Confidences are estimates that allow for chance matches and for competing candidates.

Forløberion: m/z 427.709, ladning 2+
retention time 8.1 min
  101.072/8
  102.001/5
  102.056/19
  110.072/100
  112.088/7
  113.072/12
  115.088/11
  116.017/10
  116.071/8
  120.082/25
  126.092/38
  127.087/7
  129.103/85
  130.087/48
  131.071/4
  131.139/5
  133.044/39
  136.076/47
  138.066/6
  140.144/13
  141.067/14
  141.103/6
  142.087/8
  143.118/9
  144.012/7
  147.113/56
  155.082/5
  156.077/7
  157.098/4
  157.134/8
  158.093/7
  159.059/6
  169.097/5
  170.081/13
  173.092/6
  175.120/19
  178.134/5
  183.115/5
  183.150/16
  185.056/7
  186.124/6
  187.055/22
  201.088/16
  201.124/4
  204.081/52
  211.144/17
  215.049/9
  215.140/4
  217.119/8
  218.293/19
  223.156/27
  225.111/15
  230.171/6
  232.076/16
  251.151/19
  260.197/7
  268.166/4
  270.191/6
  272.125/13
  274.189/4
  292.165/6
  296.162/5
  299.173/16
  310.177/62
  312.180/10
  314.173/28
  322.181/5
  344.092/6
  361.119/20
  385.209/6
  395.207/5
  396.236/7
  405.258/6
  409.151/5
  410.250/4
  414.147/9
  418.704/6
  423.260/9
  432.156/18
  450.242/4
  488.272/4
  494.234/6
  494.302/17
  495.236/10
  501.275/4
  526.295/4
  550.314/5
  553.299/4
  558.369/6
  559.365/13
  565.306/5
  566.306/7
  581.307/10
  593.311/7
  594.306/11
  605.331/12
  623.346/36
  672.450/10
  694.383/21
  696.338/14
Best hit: AC[Carbamidomethyl]EAIYK, firm, 98%
PTMs: carbamidomethylation on C2
Elemental formula: C37H59N9O12S
Explained intensity: 42%
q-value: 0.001
Measured neutral mass: 853.403 Da
Order taken from the database: A1-C2
Assigned peaks: y1-H2O (129.103), y2 (310.177), y1 (147.113), a2 (204.081), y1-NH3 (130.087), Imm-Y (136.076), Imm-C(cam) (133.044), y5 (623.346), internal EAI (314.173), b3 (361.119), Imm-E (102.056), b4 (432.156), y4 (494.302), b2 (232.076), y5-H2O (605.331), y3 (423.260), b4-H2O (414.147), y2-H2O (292.165), y3-H2O (405.258), prec-H2O 2+ (418.704), internal EAI-H2O (296.162)

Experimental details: enzyme=trypsin. Setup: Q Exactive Plus, HCD.